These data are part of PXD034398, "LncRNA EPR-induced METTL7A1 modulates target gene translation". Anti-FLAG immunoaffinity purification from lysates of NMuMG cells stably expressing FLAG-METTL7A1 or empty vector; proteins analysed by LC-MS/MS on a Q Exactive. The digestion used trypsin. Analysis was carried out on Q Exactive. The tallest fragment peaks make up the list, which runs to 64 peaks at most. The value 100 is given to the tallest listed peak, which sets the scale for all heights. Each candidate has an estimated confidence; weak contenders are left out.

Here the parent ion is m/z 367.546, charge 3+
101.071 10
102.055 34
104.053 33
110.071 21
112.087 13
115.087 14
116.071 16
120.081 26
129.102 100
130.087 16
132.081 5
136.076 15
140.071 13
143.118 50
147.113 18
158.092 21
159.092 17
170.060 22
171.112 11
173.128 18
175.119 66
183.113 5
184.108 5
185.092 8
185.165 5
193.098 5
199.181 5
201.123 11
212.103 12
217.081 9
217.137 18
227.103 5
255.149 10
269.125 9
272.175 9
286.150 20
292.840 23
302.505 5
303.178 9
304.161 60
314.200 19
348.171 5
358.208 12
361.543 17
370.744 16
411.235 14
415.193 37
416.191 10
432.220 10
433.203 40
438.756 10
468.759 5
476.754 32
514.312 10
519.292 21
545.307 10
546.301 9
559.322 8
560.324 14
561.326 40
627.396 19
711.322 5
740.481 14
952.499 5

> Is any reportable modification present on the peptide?
No modification to report.

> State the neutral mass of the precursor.
1099.616 Da; that is (m/z − 1.00728) times 3.

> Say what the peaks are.
129.102,y1-H2O
104.053,M immonium
314.200,y6²⁺
627.396,y6
147.113,y1
361.543,prec-H2O³⁺
370.744,y7²⁺
130.087,y1-NH3
740.481,y7
112.087,R-NH3 immonium
212.103,b2-H2O
358.208,y4
101.071,a1
514.312,y5
468.759,b9-H2O²⁺

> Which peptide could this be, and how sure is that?
1. QTMLLRPGGK (confidence 99%)

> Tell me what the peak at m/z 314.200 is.
Identity of m/z 314.200: y6²⁺ - the last 6 residues (LRPGGK), charge 2+.

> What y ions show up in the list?
y1, y4, y5, y6 and y7.

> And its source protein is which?
CCAAT/enhancer-binding protein zeta (Cebpz, P53569), residues 173 to 182.

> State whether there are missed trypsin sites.
None present.